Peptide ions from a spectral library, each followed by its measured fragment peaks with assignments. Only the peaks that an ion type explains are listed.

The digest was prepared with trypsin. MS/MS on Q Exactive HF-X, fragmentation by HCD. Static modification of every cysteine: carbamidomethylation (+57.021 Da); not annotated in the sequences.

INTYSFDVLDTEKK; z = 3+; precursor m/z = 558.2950
120.083 / 71 imm(F)
129.104 / 65 y1-H2O
130.088 / 19 y1-NH3
136.078 / 74 imm(Y)
147.115 / 46 y1
185.168 / 31 int VL-CO
188.106 / 21 int NT-CO
211.111 / 32 b2-NH3
213.163 / 20 int VL
216.101 / 38 int NT
228.137 / 64 b2
237.127 / 100 int TY-CO
265.122 / 28 int TY
275.211 / 39 y2
350.140 / 24 int SFD
505.305 / 49 y4
591.313 / 34 y10(2+)
620.334 / 84 y5
672.848 / 21 y11(2+)
733.421 / 87 y6
771.885 / 27 y13-NH3(2+)
832.490 / 33 y7
947.518 / 57 y8
1094.585 / 33 y9
1181.623 / 78 y10
Probability: 0.99

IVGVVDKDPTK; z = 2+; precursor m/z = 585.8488
129.104 / 43 y1-H2O
130.088 / 12 y1-NH3
147.115 / 26 y1
185.167 / 100 a2
199.111 / 7 int PT
213.163 / 40 b2
248.164 / 8 y2
256.168 / 7 int VGV
270.185 / 30 b3
341.262 / 13 a4
345.218 / 66 y3
369.256 / 11 b4
460.246 / 7 y4
479.771 / 27 y9(2+)
529.306 / 26 y10(2+)
588.343 / 15 y5
703.371 / 19 y6
802.442 / 47 y7
826.479 / 19 b8
958.533 / 91 y9
Probability: 0.99

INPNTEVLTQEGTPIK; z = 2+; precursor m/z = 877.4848
129.104 / 12 y1-H2O
147.115 / 28 y1
212.106 / 65 int NP
216.101 / 12 int NT
228.137 / 38 b2
230.117 / 22 int TQ
313.155 / 29 int PNT
357.254 / 58 y3
442.200 / 38 int PNTE
515.327 / 22 y5
541.270 / 28 int PNTEV
644.372 / 16 y6
654.350 / 16 int PNTEVL
754.912 / 55 y14-H2O(2+)
755.408 / 69 y7-NH3
763.916 / 100 y14(2+)
772.426 / 18 y7
873.479 / 68 y8
986.566 / 76 y9
1085.635 / 53 y10
1214.678 / 32 y11
1315.729 / 36 y12
1526.824 / 31 y14
Probability: 0.99

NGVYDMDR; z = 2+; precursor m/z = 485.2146
136.078 / 48 imm(Y)
144.079 / 10 a2
155.047 / 14 b2-NH3
172.074 / 53 b2
175.121 / 37 y1
254.117 / 9 b3-NH3
271.144 / 24 b3
421.192 / 37 y3
536.220 / 34 y4
699.286 / 100 y5
798.354 / 15 y6
855.380 / 27 y7
Probability: 0.99